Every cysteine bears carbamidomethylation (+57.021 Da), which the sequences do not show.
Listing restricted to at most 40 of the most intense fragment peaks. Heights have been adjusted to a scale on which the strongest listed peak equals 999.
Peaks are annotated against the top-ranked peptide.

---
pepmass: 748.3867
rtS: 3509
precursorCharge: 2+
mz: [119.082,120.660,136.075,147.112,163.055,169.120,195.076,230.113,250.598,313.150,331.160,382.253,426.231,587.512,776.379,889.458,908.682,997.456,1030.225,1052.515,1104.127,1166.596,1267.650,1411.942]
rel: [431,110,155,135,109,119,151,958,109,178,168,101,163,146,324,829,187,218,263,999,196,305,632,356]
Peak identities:
mz,ion
147.112,y1 +K
776.379,y7
889.458,y8 +I
1052.515,y9 +Y
230.113,b2 +TQ
331.160,b3 +T
313.150,b3-H2O
426.231,b4-H2O
136.075,Imm-Y
Match: TQTLYIDDTNLAK - 99%
Monoisotopic mass: 1494.7566 Da
Precursor mass error: +1.5 ppm
Matched intensity: 53%
From protein: LD23292p (Mcr, Q9VLT3)
Neutral mass: 1494.759 Da
Order not shown by the fragments: T1-Q2, D7-A12

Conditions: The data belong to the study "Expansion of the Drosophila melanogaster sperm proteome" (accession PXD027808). Source species: Drosophila melanogaster. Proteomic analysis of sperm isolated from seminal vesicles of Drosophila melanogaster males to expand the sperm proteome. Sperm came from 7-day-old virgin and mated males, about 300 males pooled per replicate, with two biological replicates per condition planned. Sample conditions: strain: w1118; material: sperm from seminal vesicles; time: 7 days old; medium: cornmeal medium. Digestion was done with trypsin. Mass spectrometer: Q Exactive.